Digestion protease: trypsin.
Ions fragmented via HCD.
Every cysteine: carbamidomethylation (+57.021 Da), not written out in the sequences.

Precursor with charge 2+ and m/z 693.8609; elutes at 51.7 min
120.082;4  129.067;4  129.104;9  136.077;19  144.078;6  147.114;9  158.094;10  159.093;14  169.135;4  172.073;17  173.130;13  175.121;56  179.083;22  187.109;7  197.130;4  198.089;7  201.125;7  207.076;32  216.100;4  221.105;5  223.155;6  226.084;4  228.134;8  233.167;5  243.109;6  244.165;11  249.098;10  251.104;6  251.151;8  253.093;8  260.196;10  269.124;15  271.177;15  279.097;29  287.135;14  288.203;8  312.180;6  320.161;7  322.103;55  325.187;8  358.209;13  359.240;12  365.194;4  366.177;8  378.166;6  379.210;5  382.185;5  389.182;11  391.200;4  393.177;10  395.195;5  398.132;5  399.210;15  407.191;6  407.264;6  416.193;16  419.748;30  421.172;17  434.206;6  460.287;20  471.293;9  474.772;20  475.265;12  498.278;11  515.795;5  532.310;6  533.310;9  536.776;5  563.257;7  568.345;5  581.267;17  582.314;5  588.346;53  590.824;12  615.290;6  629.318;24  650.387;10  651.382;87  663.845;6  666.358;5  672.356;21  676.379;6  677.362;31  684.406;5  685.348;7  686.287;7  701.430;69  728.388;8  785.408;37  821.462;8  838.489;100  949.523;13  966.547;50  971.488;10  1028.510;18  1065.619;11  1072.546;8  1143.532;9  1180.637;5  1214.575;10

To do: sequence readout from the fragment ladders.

Precursor record: m/z 693.8609 | charge 2+ | neutral mass 1385.707 Da.

y series, read from the C-terminus, beginning at water plus a proton (19.018):
y1 175.121: +156.103 = R
y2 288.203: +113.082 = L/I
y3 359.240: +71.037 = A
y4 460.287: +101.047 = T
y5 588.346: +128.059 = Q
y6 701.430: +113.084 = L/I
y7 838.489: +137.059 = H
y8 966.547: +128.058 = Q
y9 1065.619: +99.072 = V
y10 1180.637: +115.018 = D
Remainder from the last y ion to MH+: 206.08 = Y with the terminal +43.01

The b series goes from the N-terminus, and its starting value is a proton (1.007):
b1 207.076: +206.069 = Y with the terminal +43.01
b2 322.103: +115.027 = D
b3 421.172: +99.069 = V
b5 686.287: +265.115 = a gap that may be H + Q (this step gives no order)

The matching sequence is [Carbamyl]-YDVQHLQTALR, which has a calculated mass of 1385.705 Da. The steps do not tell L from I, so the letters chosen there are not shown by the ladders.

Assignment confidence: 99%
Explained peaks: 175.121 -> y1, 288.203 -> y2, 359.240 -> y3, 460.287 -> y4, 588.346 -> y5, 701.430 -> y6, 838.489 -> y7, 419.748 -> y7++, 966.547 -> y8, 1065.619 -> y9, 533.310 -> y9++, 1180.637 -> y10, 590.824 -> y10++, 207.076 -> b1, 322.103 -> b2, 421.172 -> b3, 686.287 -> b5, 158.094 -> y1-NH3, 271.177 -> y2-NH3, 684.406 -> y6-NH3, 821.462 -> y7-NH3, 949.523 -> y8-NH3, 474.772 -> y8-H2O++, 475.265 -> y8-NH3++, 582.314 -> y10-NH3++, 179.083 -> a1, 393.177 -> a3, 685.348 -> precursor-NH3++, 223.155 -> int(HL-CO), 228.134 -> int(VQ), 251.151 -> int(HL), 365.194 -> int(VQH), 379.210 -> int(QHL), 136.077 -> immonium Y